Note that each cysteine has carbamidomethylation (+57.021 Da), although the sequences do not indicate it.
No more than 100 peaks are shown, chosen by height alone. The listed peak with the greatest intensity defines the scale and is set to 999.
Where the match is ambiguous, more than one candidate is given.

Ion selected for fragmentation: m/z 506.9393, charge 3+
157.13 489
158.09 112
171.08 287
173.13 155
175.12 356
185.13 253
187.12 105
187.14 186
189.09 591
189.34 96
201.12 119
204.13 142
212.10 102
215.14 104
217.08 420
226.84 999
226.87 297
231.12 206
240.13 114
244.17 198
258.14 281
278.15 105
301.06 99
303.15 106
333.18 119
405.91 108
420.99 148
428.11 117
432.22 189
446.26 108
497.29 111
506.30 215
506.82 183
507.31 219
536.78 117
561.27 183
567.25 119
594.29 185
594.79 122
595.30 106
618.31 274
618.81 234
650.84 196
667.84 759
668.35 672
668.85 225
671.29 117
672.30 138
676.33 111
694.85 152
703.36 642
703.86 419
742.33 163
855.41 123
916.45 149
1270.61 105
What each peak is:
157.13  a2
158.09  y1-NH3
175.12  y1
185.13  b2
432.22  y4
536.78  y10++
561.27  y5
618.31  y11++
618.81  y11++ iso1
667.84  y12++
668.35  y12++ iso1
668.85  y12++ iso2
694.85  y13-NH3++
703.36  y13++
703.86  y13++ iso1
916.45  y9
Putative peptide: LAVYRAGVQEGAER - 0.99
Cleavages seen: 8 of 13 | Protein's organism: Equus caballus

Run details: Taxonomy: Equus caballus. Plasma lysed in Na2CO3 with inhibitors, sonicated, urea/thiourea denatured, reduced (DTT), alkylated (iodoacetamide), Lys-C/trypsin digested, lipids precipitated with formic acid, desalted; processed in batches of 12; LC-MS/MS on Orbitrap (Exactive Plus / Exploris 480). Sample conditions: health: non-pregnant; time: day 14 post-ovulation. Enzyme used for proteolysis: trypsin. Fragmentation used: HCD.